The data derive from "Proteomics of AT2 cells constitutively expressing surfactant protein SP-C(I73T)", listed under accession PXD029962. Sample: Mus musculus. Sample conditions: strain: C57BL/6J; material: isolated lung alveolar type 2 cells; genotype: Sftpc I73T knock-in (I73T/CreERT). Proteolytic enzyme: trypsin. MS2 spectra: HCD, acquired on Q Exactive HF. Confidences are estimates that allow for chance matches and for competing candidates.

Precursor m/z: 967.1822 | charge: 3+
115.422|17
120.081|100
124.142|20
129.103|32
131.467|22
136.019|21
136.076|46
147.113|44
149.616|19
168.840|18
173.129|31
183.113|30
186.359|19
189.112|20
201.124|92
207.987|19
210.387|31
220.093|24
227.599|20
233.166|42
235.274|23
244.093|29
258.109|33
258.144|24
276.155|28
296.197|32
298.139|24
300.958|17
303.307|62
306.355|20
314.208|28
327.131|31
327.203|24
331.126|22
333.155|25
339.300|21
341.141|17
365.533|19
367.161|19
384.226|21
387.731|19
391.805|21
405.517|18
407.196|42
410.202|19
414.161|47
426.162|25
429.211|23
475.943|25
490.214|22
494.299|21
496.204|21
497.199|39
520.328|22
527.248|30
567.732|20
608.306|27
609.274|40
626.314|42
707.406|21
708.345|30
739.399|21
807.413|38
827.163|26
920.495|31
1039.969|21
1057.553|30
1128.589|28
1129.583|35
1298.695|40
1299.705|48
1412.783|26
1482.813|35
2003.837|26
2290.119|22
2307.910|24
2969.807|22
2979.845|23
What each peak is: F immonium at 120.081; y1-H2O at 129.103; y1 at 147.113; a2 at 173.129; b2-H2O at 183.113; b2 at 201.124; int(AGE) at 258.109; y2-H2O at 258.144; y2 at 276.155; int(TVL-H2O) at 296.197; b3-H2O at 298.139; int(TVL) at 314.208; int(SDQ) at 331.126; int(FQG) at 333.155; y3 at 407.196; b5-H2O at 527.248; y5 at 609.274; b6-H2O at 626.314; y6 at 708.345; b7-H2O at 739.399; y7 at 807.413; y8 at 920.495; y9 at 1057.553; y10 at 1128.589; y10 isotope at 1129.583; y12 at 1298.695; y12 isotope at 1299.705; y14 at 1482.813
Leading candidate: LSDQTVLFQGAGEAALGIAHLVVMAMEK - 0.90
PTMs: none
Elemental formula: C128H211N33O39S2
Matched intensity: 46%
Bonds covered: 12 of 27
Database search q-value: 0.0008
Measured neutral mass: 2898.525 Da
Order not shown by the fragments: L1-S2, D3-A14, A15-L16, G17-I18, M24-A25